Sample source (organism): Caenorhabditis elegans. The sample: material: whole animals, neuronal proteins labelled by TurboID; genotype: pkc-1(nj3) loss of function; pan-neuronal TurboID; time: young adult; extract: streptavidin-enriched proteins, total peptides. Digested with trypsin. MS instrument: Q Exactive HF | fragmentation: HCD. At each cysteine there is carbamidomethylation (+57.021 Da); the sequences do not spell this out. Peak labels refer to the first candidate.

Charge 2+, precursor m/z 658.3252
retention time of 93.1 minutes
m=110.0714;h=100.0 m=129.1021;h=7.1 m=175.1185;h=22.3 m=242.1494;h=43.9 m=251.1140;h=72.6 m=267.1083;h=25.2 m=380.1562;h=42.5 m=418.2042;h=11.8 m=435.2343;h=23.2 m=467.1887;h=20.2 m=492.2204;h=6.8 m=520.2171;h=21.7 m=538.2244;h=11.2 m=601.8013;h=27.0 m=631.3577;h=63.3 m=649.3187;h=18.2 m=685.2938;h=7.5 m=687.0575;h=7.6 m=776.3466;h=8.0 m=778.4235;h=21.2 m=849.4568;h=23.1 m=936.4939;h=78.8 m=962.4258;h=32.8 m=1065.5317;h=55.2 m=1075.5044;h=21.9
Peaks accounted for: 175.1185 y1 +R, 435.2343 y3 +PY, 631.3577 y5 +PV, 778.4235 y6 +F, 849.4568 y7 +A, 936.4939 y8 +S, 1065.5317 y9 +E, 601.8013 y10^2 +H, 251.1140 b2 +[+42.0106]-AH, 380.1562 b3 +E, 467.1887 b4 +S, 538.2244 b5 +A, 685.2938 b6 +F, 418.2042 y3-NH3, 520.2171 b5-H2O, 649.3187 precursor-H2O^2, 267.1083 int(HE), 110.0714 Imm-H
Peptide candidates:
  [+42.0106]-AHESAFPVPYR (prob. 99%)
Mods: acetylation on the N-terminus; Mass error: +0.1 ppm; Backbone bonds with an ion: 8 of 10; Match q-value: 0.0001; Protein match: 32 kDa GBP (lec-2, Q20684); Protein positions: 969-979; Order not fixed by the main ion series: P7-V8, P9-Y10